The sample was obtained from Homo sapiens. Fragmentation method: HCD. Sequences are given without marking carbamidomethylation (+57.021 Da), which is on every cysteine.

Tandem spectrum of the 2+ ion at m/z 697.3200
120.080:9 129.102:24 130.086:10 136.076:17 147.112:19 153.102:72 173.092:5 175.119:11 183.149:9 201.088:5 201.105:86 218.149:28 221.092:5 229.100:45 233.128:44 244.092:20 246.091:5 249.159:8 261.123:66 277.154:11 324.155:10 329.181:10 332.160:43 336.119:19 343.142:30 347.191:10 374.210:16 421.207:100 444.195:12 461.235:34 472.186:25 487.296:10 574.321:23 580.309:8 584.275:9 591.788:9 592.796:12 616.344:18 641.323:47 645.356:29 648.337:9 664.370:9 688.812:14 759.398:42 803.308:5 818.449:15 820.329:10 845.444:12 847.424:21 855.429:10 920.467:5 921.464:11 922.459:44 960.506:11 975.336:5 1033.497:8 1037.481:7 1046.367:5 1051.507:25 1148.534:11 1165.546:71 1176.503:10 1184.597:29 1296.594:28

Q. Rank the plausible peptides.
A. PMNEYNALNEAK
Reliability: near certain

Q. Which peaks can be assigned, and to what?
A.
201.11: a2+
1165.55: y10+
229.10: b2+
922.46: y8+
759.40: y7+
461.24: y4+
343.14: b3+
645.36: y6+
218.15: y2+
1296.59: y11+
1051.51: y9+
472.19: b4+
129.10: y1-H2O+
574.32: y5+
244.09: int. NE
147.11: y1+
136.08: imm(Y)
688.81: precursor-NH3++
130.09: y1-NH3+
1176.50: b10+
347.19: y3+
329.18: y3-H2O+
820.33: b7+
1033.50: y9-H2O+
246.09: int. MN
201.09: int. EA
173.09: int. EA-CO
803.31: b7-NH3+